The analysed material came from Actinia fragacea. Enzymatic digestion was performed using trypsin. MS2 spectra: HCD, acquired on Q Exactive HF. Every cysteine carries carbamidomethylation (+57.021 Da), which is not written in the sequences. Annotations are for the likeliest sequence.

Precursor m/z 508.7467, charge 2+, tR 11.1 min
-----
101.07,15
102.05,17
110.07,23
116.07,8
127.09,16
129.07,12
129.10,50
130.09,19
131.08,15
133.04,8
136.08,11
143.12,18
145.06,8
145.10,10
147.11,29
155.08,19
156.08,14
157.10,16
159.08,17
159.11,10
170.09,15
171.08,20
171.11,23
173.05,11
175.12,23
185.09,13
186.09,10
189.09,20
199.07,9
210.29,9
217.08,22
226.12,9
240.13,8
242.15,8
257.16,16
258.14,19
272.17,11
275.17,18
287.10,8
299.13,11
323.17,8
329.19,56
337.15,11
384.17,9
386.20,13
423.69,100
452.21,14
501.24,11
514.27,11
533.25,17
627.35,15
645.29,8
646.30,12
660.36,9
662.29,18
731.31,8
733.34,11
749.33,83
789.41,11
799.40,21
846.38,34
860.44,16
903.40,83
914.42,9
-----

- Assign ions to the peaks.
  y1 147.11 | y2 275.17 | y4 533.25 | y5 662.29 | y6 749.33 | y7 846.38 | y7^2 423.69 | y8 903.40 | y8^2 452.21 | b2 171.11 | y1-H2O 129.10 | y1-NH3 130.09 | y2-H2O 257.16 | y2-NH3 258.14 | y3-H2O 386.20 | y6-H2O 731.31 | a2 143.12 | internal GP-CO 127.09 | internal GP 155.08 | internal PS-CO 157.10 | internal PS 185.09 | internal SE-CO 189.09 | internal SE-H2O 199.07 | internal SE 217.08 | imm(Q) 101.07 | imm(E) 102.05

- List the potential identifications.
  IGPSEEEQK
Probability: 99%